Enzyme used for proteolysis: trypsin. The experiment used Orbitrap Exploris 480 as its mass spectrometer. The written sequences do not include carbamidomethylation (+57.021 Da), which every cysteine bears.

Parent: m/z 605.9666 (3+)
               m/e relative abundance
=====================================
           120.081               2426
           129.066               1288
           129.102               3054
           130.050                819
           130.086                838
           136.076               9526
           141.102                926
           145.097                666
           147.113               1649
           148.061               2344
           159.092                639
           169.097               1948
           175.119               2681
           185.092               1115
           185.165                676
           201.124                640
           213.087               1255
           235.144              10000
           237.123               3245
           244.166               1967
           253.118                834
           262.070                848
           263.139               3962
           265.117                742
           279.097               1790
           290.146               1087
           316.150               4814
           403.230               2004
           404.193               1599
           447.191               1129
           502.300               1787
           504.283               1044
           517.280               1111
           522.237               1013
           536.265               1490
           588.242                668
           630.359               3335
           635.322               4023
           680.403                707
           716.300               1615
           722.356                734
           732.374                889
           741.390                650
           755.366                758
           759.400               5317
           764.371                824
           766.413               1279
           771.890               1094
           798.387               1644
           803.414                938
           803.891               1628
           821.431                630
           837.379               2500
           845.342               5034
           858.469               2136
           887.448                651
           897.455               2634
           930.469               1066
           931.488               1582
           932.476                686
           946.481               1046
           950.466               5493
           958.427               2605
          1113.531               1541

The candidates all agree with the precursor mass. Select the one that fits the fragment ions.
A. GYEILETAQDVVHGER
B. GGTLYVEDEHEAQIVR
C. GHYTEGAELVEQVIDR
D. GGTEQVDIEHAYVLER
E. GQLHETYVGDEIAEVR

C, i.e. GHYTEGAELVEQVIDR. Matching b and y ions: 1 for A, 1 for B, 11 for C, 1 for D and 2 for E.

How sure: very high, 99%
Peak labels: 136.076 = immonium Y, 175.119 = y1, 290.146 = y2, 403.230 = y3, 502.300 = y4, 588.242 = b5, 630.359 = y5, 716.300 = b7, 741.390 = y6-H2O, 755.366 = b14-NH3++, 759.400 = y6, 845.342 = b8, 858.469 = y7, 958.427 = b9
Probably mixed in: VYLDKFMPAE, 2+, precursor 606.80. Ions: 148.061 = y1, 263.139 = b2, 316.150 = y3, 447.191 = y4, 722.356 = y6, 766.413 = b6, 837.379 = y7, 897.455 = b7, 950.466 = y8, 1113.531 = y9